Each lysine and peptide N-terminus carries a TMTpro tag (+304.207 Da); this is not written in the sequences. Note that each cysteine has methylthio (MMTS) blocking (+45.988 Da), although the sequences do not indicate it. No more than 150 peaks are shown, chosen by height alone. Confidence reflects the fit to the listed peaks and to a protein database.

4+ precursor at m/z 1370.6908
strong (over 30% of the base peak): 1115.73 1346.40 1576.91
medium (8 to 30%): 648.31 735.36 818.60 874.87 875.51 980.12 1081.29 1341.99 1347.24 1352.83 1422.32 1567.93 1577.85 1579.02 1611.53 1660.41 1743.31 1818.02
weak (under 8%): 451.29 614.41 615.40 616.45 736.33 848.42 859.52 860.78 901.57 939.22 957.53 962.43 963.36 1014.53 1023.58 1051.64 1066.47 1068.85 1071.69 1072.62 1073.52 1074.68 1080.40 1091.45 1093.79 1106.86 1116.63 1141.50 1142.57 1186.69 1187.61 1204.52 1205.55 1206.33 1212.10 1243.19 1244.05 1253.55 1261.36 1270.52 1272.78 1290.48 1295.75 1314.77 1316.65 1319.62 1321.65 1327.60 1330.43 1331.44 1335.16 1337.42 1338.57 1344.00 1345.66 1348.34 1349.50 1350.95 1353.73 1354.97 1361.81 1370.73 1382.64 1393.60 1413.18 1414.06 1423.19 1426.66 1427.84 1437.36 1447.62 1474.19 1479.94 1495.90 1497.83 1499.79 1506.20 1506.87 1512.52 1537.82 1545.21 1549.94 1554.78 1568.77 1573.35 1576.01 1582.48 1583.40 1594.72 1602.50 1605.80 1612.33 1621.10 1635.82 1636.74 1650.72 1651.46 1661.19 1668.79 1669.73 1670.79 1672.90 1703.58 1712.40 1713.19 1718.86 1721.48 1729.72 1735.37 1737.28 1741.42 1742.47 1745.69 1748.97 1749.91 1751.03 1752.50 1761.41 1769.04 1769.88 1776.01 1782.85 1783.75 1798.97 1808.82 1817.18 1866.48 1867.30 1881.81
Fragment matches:
- y6+, 648.31
- y9+, 962.43
- y10+, 1091.45
- y11+, 1204.52
- y22++, 1422.32
- y25++, 1576.91
- y26++, 1660.41
- b4+, 735.36
- b5+, 848.42
- b9+, 1635.82
- b9++, 818.60
- b10+, 1748.97
- b10++, 874.87
- b12++, 980.12
- b14++, 1081.29
- y25-H2O++, 1567.93
- b34-H3PO4+++, 1579.02
- b15-H3PO4++ or b24+++, 1115.73
- y26-H3PO4++ or b34+++, 1611.53
- y29++ or a11+, 1818.02
- precursor-H3PO4++++, 1346.40
- b4+ isotope, 736.33
- y9+ isotope, 963.36
- y11+ isotope, 1205.55
- b10+ isotope, 1749.91
Candidate peptides:
1. ESVDLPEEKLPISDS(+79.97)PPDTQEIHVIEQEKLEAQDSGEEAR	probable, 90%
Cleavages seen: 12 of 39
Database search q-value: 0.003
Source protein: Protein ELYS (AHCTF1, Q8WYP5)
Residues: 1499-1538
Residues whose order the peaks leave open: E1-D4, P6-K9, P11-I12, S13-D14, P16-D18, T19-K29, A32-D34, S35-R40

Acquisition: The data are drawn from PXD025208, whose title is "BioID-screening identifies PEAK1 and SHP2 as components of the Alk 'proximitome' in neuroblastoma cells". Organism of origin: Homo sapiens. Proteolysis: trypsin. Instrument = Orbitrap Fusion Lumos; fragmentation = CID. Fragment masses are of low resolution, good to about 0.5 m/z.